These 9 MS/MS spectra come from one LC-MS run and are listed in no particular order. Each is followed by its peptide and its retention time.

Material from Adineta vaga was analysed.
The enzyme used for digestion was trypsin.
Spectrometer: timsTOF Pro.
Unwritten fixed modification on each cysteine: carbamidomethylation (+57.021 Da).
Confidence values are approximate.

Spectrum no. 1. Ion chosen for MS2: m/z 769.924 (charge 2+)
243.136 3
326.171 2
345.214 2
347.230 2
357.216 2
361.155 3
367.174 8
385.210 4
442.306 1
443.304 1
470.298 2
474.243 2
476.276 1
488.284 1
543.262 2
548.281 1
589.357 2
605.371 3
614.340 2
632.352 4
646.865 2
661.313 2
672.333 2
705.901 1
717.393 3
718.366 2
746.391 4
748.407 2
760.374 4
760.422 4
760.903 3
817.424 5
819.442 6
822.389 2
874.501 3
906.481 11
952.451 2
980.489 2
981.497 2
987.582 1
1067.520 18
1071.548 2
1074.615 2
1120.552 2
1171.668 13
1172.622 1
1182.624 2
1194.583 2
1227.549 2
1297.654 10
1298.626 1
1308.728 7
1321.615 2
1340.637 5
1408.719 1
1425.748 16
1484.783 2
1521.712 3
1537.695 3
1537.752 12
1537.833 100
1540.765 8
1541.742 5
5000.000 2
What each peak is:
m/z 347.230: y3
m/z 476.276: y4
m/z 589.357: y5
m/z 819.442: y7
m/z 906.481: y8
m/z 1182.624: y10
m/z 1297.654: y11
m/z 1425.748: y12
m/z 357.216: b3
m/z 470.298: b4
m/z 1408.719: y12-NH3
m/z 442.306: a4
Putative peptide: IKDLYSTEIEISK (prob. 99%)
Likely also present: TVLCSYAMQAATPK/2 at m/z 770.88, with y3 345.214, y7 746.391, y8 817.424, y9 980.489, y10 1067.520, y11 1227.549, y12 1340.637
Elution time: 44.8 minutes

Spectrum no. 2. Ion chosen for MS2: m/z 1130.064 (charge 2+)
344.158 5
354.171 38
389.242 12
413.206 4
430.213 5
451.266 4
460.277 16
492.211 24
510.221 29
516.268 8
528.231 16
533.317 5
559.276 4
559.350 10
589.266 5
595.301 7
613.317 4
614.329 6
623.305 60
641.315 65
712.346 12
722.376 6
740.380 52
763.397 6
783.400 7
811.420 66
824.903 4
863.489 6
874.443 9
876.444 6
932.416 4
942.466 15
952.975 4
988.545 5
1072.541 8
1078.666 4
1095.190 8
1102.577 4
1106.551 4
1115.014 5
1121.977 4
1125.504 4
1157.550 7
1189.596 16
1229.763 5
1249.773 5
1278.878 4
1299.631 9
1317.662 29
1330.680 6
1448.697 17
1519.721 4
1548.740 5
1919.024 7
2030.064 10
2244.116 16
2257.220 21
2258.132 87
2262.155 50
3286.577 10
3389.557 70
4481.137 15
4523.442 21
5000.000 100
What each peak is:
m/z 389.242: y3
m/z 460.277: y4
m/z 559.350: y5
m/z 874.443: y8
m/z 1102.577: y10
m/z 1189.596: y11
m/z 595.301: y11++
m/z 1317.662: y12
m/z 1448.697: y13
m/z 1519.721: y14
m/z 354.171: b3
m/z 528.231: b5
m/z 641.315: b6
m/z 740.380: b7
m/z 811.420: b8
m/z 942.466: b9
m/z 1157.550: b11
m/z 1299.631: y12-H2O
m/z 510.221: b5-H2O
m/z 623.305: b6-H2O
m/z 722.376: b7-H2O
m/z 613.317: a6
m/z 430.213: int VAMQ
Putative peptide: [Gln->pyro-Glu]-QLESSIVAMQSDLDEAVAELK (prob. 99%)
Elution time: 100.1 minutes

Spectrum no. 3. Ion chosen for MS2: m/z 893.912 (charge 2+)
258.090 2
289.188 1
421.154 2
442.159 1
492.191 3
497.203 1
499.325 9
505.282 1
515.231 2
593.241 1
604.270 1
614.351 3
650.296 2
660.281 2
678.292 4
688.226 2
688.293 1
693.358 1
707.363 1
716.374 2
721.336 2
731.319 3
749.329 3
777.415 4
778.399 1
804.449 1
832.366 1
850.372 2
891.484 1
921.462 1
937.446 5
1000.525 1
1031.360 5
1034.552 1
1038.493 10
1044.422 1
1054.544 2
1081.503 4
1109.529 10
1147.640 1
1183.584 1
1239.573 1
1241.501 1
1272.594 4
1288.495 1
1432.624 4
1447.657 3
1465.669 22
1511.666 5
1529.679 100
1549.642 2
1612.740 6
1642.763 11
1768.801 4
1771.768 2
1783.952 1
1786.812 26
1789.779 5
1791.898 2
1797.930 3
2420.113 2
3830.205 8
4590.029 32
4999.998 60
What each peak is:
m/z 289.188: y3
m/z 499.325: y5
m/z 614.351: y6
m/z 777.415: y7
m/z 937.446: y8
m/z 1038.493: y9
m/z 1109.529: y10
m/z 1272.594: y11
m/z 1432.624: y12
m/z 1529.679: y13
m/z 1642.763: y14
m/z 515.231: b5
m/z 678.292: b6
m/z 749.329: b7
m/z 850.372: b8
m/z 1288.495: b11
m/z 1511.666: y13-H2O
m/z 660.281: b6-H2O
m/z 731.319: b7-H2O
m/z 832.366: b8-H2O
m/z 650.296: a6
m/z 721.336: a7
m/z 1786.812: precursor
m/z 258.090: int PC
m/z 421.154: int PCY
m/z 492.191: int PCYA
m/z 593.241: int PCYAT
Putative peptide: GSLPCYATCYDPLAAK (prob. 99%)
Elution time: 61.3 minutes

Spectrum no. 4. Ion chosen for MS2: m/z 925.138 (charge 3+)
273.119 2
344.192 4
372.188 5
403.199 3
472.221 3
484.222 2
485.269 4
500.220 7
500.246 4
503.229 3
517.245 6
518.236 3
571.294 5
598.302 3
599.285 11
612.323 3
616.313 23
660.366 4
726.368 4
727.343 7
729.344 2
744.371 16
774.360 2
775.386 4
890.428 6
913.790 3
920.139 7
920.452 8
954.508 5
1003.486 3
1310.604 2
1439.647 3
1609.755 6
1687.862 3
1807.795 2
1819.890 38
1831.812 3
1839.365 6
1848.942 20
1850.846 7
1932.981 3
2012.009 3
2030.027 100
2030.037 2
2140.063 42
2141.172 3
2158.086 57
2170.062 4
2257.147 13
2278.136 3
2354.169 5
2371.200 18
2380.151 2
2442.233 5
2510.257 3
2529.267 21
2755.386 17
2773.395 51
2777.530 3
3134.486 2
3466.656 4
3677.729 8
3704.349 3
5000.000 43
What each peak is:
m/z 660.366: y6
m/z 890.428: y8
m/z 1310.604: y11
m/z 1439.647: y12
m/z 1609.755: y14
m/z 1819.890: y16
m/z 1932.981: y17
m/z 2030.027: y18
m/z 2158.086: y19
m/z 2257.147: y20
m/z 2371.200: y21
m/z 2442.233: y22
m/z 2529.267: y23
m/z 403.199: b4
m/z 517.245: b5
m/z 616.313: b6
m/z 744.371: b7
m/z 954.508: b9
m/z 2012.009: y18-H2O
m/z 2140.063: y19-H2O
m/z 2354.169: y21-NH3
m/z 500.220: b5-NH3
m/z 598.302: b6-H2O
m/z 599.285: b6-NH3
m/z 727.343: b7-NH3
m/z 2773.395: precursor
m/z 273.119: int SAN
m/z 372.188: int SANV
Putative peptide: LMSANVQPIPIGLECFIDDKDVNGK (prob. 99%)
Elution time: 84.2 minutes

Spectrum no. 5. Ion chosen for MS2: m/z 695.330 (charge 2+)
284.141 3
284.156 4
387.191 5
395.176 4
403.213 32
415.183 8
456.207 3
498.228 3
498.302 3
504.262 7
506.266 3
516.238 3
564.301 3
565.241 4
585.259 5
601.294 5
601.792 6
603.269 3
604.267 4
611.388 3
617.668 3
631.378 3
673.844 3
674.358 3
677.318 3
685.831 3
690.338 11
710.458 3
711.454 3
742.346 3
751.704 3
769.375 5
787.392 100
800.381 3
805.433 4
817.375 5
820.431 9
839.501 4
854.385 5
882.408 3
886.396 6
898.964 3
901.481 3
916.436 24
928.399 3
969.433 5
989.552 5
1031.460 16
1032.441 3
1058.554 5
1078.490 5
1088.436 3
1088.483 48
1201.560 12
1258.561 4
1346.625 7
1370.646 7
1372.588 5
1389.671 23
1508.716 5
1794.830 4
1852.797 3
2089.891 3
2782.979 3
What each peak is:
m/z 403.213: y3
m/z 504.262: y4
m/z 690.338: y5
m/z 787.392: y6
m/z 916.436: y7
m/z 1031.460: y8
m/z 516.238: y8++
m/z 1088.483: y9
m/z 1201.560: y10
m/z 601.294: y10++
m/z 603.269: b6
m/z 886.396: b8
m/z 769.375: y6-H2O
m/z 284.156: b3-H2O
m/z 456.207: b5-H2O
m/z 585.259: b6-H2O
m/z 969.433: b9-H2O
m/z 284.141: int PW
m/z 387.191: int TLGD
m/z 415.183: int LGDE
m/z 601.792: y10++ iso1
Putative peptide: STLGDEPWTPMR (prob. 99%)
Elution time: 52.1 minutes

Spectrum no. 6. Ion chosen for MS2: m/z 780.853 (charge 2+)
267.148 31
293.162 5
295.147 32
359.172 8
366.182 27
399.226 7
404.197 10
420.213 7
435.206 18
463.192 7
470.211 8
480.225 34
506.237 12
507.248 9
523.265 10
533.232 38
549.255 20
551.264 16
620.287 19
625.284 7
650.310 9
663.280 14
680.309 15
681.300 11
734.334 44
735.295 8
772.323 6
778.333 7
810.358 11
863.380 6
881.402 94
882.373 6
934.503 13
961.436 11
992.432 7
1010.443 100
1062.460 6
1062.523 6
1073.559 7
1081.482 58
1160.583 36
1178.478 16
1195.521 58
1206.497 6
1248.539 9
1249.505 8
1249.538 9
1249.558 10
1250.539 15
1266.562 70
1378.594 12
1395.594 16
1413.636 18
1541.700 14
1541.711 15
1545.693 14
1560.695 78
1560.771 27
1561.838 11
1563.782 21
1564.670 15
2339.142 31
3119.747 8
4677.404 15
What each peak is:
m/z 420.213: y4
m/z 549.255: y5
m/z 620.287: y6
m/z 734.334: y7
m/z 881.402: y8
m/z 1010.443: y9
m/z 1081.482: y10
m/z 1195.521: y11
m/z 1266.562: y12
m/z 1413.636: y13
m/z 295.147: b2
m/z 366.182: b3
m/z 480.225: b4
m/z 551.264: b5
m/z 680.309: b6
m/z 863.380: y8-H2O
m/z 992.432: y9-H2O
m/z 1178.478: y11-NH3
m/z 1248.539: y12-H2O
m/z 1249.538: y12-NH3
m/z 1395.594: y13-H2O
m/z 463.192: b4-NH3
m/z 663.280: b6-NH3
m/z 810.358: b7-NH3
m/z 267.148: a2
m/z 523.265: a5
m/z 1560.695: precursor
m/z 404.197: int FANA
Putative peptide: FFANAEFNAEDGTK (prob. 99%)
Elution time: 47.9 minutes

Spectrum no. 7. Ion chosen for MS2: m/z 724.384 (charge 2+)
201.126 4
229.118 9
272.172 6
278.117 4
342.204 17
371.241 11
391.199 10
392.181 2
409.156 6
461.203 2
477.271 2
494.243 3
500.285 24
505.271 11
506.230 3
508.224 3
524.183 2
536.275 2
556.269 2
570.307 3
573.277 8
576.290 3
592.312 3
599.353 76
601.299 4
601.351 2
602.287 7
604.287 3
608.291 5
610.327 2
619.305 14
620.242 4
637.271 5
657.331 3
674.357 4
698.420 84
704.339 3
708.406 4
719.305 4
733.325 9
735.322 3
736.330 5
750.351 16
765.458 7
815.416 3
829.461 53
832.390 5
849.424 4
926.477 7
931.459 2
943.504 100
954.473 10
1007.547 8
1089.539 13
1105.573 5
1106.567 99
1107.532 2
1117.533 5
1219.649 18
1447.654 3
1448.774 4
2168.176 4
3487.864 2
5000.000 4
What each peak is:
m/z 272.172: y2
m/z 371.241: y3
m/z 500.285: y4
m/z 599.353: y5
m/z 698.420: y6
m/z 829.461: y7
m/z 943.504: y8
m/z 1106.567: y9
m/z 1219.649: y10
m/z 610.327: y10++
m/z 229.118: b2
m/z 342.204: b3
m/z 505.271: b4
m/z 619.305: b5
m/z 750.351: b6
m/z 849.424: b7
m/z 926.477: y8-NH3
m/z 1089.539: y9-NH3
m/z 601.299: b5-H2O
m/z 602.287: b5-NH3
m/z 733.325: b6-NH3
m/z 832.390: b7-NH3
m/z 931.459: b8-NH3
m/z 201.126: a2
m/z 477.271: a4
m/z 391.199: int IYN
m/z 409.156: int YNM
m/z 508.224: int YNMV
Putative peptide: DIIYNMVVEVPR (prob. 99%)
Elution time: 77.8 minutes

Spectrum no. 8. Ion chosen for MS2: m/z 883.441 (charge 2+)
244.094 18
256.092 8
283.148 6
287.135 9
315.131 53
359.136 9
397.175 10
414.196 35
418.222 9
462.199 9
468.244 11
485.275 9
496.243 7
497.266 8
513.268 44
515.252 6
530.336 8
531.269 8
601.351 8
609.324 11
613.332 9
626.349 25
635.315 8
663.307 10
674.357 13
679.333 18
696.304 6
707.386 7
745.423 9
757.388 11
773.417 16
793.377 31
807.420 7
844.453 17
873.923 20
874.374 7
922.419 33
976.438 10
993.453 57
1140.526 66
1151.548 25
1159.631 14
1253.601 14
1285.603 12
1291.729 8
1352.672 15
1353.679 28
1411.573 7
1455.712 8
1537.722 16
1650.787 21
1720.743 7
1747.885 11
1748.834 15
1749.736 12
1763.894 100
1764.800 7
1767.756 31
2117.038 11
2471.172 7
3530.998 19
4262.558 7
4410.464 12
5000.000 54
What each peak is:
m/z 418.222: y3
m/z 679.333: y5
m/z 793.377: y6
m/z 922.419: y7
m/z 993.453: y8
m/z 1140.526: y9
m/z 1253.601: y10
m/z 1352.672: y11
m/z 244.094: b2
m/z 315.131: b3
m/z 414.196: b4
m/z 513.268: b5
m/z 626.349: b6
m/z 773.417: b7
m/z 844.453: b8
m/z 976.438: y8-NH3
m/z 397.175: b4-NH3
m/z 496.243: b5-NH3
m/z 609.324: b6-NH3
m/z 287.135: a3
m/z 485.275: a5
m/z 745.423: a7
m/z 462.199: int FAEN
Putative peptide: NEAVVLFAENNFWGR (prob. 99%)
Elution time: 81.6 minutes

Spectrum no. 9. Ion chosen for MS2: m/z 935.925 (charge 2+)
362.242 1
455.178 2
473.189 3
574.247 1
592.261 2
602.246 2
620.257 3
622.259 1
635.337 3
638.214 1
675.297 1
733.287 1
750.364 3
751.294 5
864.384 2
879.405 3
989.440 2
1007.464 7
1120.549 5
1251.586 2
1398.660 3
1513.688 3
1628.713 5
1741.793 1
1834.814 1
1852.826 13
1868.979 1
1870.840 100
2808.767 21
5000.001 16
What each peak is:
m/z 362.242: y3
m/z 635.337: y6
m/z 750.364: y7
m/z 879.405: y8
m/z 1007.464: y9
m/z 1120.549: y10
m/z 1251.586: y11
m/z 1398.660: y12
m/z 1513.688: y13
m/z 1628.713: y14
m/z 1741.793: y15
m/z 473.189: b4
m/z 620.257: b5
m/z 751.294: b6
m/z 864.384: b7
m/z 455.178: b4-H2O
m/z 602.246: b5-H2O
m/z 733.287: b6-H2O
m/z 592.261: a5
m/z 1870.840: precursor
Putative peptide: EIDDFMIQEDGTDSKK (prob. 99%)
Elution time: 47.3 minutes